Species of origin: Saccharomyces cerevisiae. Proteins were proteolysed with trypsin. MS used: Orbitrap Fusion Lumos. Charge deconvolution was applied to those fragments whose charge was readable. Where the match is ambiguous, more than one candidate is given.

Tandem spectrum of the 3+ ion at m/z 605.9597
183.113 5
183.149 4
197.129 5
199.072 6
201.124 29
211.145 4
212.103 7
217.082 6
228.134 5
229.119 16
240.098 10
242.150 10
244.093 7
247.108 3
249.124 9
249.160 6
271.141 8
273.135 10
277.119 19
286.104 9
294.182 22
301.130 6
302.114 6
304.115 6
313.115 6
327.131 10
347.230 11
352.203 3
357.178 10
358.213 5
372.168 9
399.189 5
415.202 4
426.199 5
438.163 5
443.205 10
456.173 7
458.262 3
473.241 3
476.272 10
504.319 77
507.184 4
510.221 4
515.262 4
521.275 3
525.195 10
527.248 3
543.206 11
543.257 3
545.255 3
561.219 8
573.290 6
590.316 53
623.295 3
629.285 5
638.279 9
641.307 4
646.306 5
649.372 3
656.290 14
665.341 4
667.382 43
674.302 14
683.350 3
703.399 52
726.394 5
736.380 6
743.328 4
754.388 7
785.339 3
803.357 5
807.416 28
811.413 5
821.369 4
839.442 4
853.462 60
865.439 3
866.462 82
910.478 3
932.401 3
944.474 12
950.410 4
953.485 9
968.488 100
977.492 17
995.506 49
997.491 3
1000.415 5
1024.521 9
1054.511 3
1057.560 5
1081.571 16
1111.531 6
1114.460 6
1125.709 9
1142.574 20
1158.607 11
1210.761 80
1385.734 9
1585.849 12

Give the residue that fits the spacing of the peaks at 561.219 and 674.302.
Between the peaks lies a gap of 113.083, matching leucine or isoleucine (L/I), for which the residue mass is 113.084.

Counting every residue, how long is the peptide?
Peptide length = 15 residues.

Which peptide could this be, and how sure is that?
EQSESIFEYLNESIK
Posterior probability: 99%
Other contenders: none in contention

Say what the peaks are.
347.230 y3, 476.272 y4, 590.316 y5, 703.399 y6, 352.203 y6++, 866.462 y7, 995.506 y8, 1142.574 y9, 561.219 b5, 674.302 b6, 821.369 b7, 950.410 b8, 458.262 y4-H2O, 573.290 y5-NH3, 977.492 y8-H2O, 240.098 b2-H2O, 327.131 b3-H2O, 456.173 b4-H2O, 543.206 b5-H2O, 656.290 b6-H2O, 803.357 b7-H2O, 932.401 b8-H2O, 646.306 a6, 286.104 internal SES-H2O, 304.115 internal SES, 357.178 internal LNE

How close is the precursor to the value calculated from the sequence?
Error in ppm: -0.1 (calculated m/z 605.9598).